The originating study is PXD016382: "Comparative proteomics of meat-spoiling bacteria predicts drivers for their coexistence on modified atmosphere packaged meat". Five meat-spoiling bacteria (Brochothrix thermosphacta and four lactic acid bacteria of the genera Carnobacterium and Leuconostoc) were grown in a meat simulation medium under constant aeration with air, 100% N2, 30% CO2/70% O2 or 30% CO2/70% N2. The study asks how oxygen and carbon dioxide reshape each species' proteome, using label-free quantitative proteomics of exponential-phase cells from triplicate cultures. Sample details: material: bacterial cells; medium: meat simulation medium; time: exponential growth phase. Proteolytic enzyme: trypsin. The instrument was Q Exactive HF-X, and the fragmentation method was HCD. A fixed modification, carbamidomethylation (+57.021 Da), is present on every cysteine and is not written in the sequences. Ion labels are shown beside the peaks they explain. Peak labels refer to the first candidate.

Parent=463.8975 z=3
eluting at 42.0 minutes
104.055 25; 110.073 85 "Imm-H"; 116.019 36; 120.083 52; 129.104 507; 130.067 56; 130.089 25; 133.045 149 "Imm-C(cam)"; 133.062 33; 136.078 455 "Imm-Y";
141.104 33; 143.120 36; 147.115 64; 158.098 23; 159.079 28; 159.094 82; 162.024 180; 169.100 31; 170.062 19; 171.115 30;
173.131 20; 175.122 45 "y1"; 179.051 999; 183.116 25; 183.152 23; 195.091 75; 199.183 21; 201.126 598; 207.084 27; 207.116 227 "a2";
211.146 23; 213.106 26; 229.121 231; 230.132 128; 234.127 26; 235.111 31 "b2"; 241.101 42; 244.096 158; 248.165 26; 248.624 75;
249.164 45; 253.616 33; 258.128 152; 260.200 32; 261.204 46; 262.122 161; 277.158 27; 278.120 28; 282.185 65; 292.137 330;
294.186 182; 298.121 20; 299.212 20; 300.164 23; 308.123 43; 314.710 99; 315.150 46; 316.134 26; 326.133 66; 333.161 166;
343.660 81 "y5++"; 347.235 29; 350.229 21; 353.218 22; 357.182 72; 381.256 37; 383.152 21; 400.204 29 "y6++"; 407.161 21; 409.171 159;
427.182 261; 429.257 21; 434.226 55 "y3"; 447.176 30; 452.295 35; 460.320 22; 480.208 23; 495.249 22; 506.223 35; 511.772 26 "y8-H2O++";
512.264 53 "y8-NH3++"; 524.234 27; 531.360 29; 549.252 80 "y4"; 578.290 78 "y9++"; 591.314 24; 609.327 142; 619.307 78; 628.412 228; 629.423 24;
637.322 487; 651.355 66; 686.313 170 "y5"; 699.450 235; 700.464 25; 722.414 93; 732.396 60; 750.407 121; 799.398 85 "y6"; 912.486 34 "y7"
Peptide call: AYDQLIHDVCR, 99%
PTMs: only the fixed ones; Formula: C59H92N18O19S; Calculated monoisotopic mass: 1388.6507 Da; Mass error: +14.4 ppm; Share of listed intensity explained: 18%; Observed mass: 1388.671 Da